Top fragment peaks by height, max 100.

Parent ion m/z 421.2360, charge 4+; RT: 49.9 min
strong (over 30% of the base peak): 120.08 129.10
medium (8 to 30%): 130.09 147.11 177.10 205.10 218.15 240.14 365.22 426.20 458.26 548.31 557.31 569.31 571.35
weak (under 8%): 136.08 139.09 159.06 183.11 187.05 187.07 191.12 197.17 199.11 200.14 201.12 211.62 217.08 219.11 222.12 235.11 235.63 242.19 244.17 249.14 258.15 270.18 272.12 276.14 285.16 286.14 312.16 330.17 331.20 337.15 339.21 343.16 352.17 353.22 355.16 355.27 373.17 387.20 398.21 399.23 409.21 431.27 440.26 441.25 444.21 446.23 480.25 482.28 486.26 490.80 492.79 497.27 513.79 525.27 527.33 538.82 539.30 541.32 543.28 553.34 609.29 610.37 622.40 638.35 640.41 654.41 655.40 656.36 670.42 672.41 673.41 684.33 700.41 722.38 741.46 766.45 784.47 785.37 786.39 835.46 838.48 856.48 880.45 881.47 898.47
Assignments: y1 = 147.11, y2 = 218.15, y3 = 365.22, y3(2+) = 183.11, y4(2+) = 211.62, y5 = 569.31, y5(2+) = 285.16, y6 = 684.33, y8 = 898.47, y9(2+) = 513.79, b2 = 258.15, b3 = 373.17, b4 = 444.21, b5 = 543.28, b6 = 656.36, b7 = 784.47, b10(2+) = 557.31, y1-18 = 129.10, y1-17 = 130.09, y2-18 = 200.14, y2-17 = 201.12, b2-18 = 240.14, b3-18 = 355.16, b4-18 = 426.20, b5-18 = 525.27, b6-18 = 638.35, b7-18 = 766.45, b9-18(2+) = 490.80, b10-18(2+) = 548.31, int(FG-28) = 177.10, int(DA) = 187.07, int(FA-28) = 191.12, int(FG) = 205.10, int(TD) = 217.08, int(FA) = 219.11, int(LK) = 242.19, int(GFA) = 276.14, int(DAV) = 286.14, int(LTD-18) = 312.16, int(LTD) = 330.17, int(FGF) = 352.17, int(LKL) = 355.27, int(DAVL) = 399.23, int(KLTD) = 458.26, immonium F = 120.08
Best hit: EKDAVLKLTDFGFAK, probability 99%
Elemental formula: C78H124N18O23
Theoretical neutral mass: 1680.9087 Da
Organism: Homo sapiens
Neutral mass: 1680.915 Da

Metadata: Source species: Homo sapiens. Enzymatic digestion was performed using trypsin. The fragmentation method was HCD.